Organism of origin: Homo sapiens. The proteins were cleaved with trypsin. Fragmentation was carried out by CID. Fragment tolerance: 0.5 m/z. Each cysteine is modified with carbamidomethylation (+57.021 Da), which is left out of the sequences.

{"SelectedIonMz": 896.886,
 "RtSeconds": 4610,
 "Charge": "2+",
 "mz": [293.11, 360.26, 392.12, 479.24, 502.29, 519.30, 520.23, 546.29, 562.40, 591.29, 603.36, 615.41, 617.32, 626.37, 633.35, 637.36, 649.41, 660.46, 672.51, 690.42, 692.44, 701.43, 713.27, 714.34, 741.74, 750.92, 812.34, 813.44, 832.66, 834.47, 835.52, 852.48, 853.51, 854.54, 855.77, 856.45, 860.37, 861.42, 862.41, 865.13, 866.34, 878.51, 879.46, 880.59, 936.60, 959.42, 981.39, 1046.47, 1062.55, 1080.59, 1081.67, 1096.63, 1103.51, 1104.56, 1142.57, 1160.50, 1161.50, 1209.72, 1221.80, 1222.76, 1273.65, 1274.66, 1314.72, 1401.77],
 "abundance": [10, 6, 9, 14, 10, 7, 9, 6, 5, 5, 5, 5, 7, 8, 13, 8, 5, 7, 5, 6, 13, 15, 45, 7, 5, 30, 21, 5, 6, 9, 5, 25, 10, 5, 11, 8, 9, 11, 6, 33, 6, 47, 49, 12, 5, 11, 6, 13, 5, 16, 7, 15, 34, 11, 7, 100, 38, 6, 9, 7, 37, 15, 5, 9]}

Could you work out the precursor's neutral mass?
First m/z − 1.00728, then × 2: 1791.757 Da.

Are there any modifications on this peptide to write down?
Yes, the peptide is modified: oxidation on M9 and oxidation on M12.

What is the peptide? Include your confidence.
* YEVQLGGSM[Oxidation]VSM[Oxidation]SGCR 0.99

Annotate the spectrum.
b2: 293.11
y3 or b3: 392.12
y4: 479.24
b4-H2O: 502.29
b4: 520.23
b5-H2O: 615.41
y5: 626.37
b5: 633.35
y12++: 637.36
b6-H2O: 672.51
b6: 690.42
y13-H2O++: 692.44
y13++: 701.43
y6: 713.27
y6 isotope: 714.34
y14++: 750.92
y7: 812.34
y7 isotope: 813.44
b8: 834.47
b8 isotope: 835.52
y8: 959.42
b9: 981.39
y9: 1046.47
b10-H2O: 1062.55
b10: 1080.59
b10 isotope: 1081.67
y10: 1103.51
y10 isotope: 1104.56
y11-H2O: 1142.57
y11: 1160.50
y11 isotope: 1161.50
y12: 1273.65
y12 isotope: 1274.66
b12: 1314.72
y13 or b13: 1401.77

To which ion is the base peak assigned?
The peak at m/z 1160.50 belongs to y11, i.e. the last 11 residues (GGSMVSMSGCR), charge 1+.

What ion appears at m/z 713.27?
The annotation at m/z 713.27 is y6, which stands for the last 6 residues (SMSGCR), charge 1+.

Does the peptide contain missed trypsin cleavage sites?
Count: 0.